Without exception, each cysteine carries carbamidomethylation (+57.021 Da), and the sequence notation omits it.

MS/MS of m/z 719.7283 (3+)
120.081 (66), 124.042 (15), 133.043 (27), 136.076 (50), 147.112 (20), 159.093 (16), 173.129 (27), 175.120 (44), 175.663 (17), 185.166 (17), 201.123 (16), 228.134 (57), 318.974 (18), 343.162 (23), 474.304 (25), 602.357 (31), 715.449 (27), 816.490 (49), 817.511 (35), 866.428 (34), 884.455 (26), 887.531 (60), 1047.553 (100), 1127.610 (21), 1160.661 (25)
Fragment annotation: 133.04 (Imm-C(cam)), 173.13 (internal SL-CO), 175.12 (y1), 201.12 (internal SL), 228.13 (b2), 343.16 (internal NDI), 474.30 (y4), 602.36 (y5), 715.45 (y6), 816.49 (y7), 866.43 (b8-H2O), 884.46 (b8), 887.53 (y8), 1047.55 (y9), 1160.66 (y10)
Suggested sequence: VQVNDIQSLLCATLQSVLR (secure, 99%)
Mods: only the fixed ones | Calculated mass: 2156.1623 Da | Bonds covered: 10 of 18 | Observed mass: 2156.163 Da | Order taken from the database: V1-Q2, V3-S8, S16-L18

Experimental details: The protease used was trypsin. Instrument of acquisition: Q Exactive HF.